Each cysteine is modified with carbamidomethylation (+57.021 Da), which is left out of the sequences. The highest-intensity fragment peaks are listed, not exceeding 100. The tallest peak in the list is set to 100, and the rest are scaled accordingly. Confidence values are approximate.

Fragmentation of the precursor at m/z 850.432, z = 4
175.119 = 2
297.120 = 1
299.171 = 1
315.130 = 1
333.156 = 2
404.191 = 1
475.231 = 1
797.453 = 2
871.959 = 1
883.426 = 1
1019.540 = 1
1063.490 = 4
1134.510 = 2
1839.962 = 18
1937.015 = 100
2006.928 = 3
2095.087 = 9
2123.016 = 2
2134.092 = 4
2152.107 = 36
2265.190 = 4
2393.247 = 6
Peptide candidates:
  FGQAATMEGIGAIGGTPPAFNRPAPGAEFAPNKR (prob. 90%)
Modifications: none | Matched intensity: 94% | Bond coverage: 13 of 33 | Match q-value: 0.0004 | Source protein: Non-POU domain-containing octamer-binding protein (Nono, Q99K48) | Residues: 437-470 | Species: Mus musculus | Residues the ladder does not order: F1-Q3, T6-I10, A19-K33
Identified fragments:
ion	m/z
y(1)	175.119
int(GIGA)	299.171
b(3)	333.156
b(4)	404.191
b(5)	475.231
y(16)(2+)	871.959
y(19)(2+)	1019.540
b(11)	1063.490
y(17)	1839.962
y(18)	1937.015
y(20)	2095.087
y(21)-H2O	2134.092
y(21)	2152.107
y(22)	2265.190
y(24)	2393.247

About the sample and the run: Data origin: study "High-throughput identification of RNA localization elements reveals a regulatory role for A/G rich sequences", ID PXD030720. The sample material stems from Mus musculus. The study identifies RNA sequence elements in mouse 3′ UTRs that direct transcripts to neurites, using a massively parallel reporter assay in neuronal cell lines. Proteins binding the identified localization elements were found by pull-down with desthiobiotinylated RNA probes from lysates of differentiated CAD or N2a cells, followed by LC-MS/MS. Recorded for this sample: material: RNA pull-down eluate from differentiated neuronal cell lysate; extract: desthiobiotinylated RNA affinity purification. The proteins were cleaved with trypsin. The instrument used was Q Exactive HF. The peak lists were processed by MaxQuant, which moves fragments of known charge to their 1+ m/z.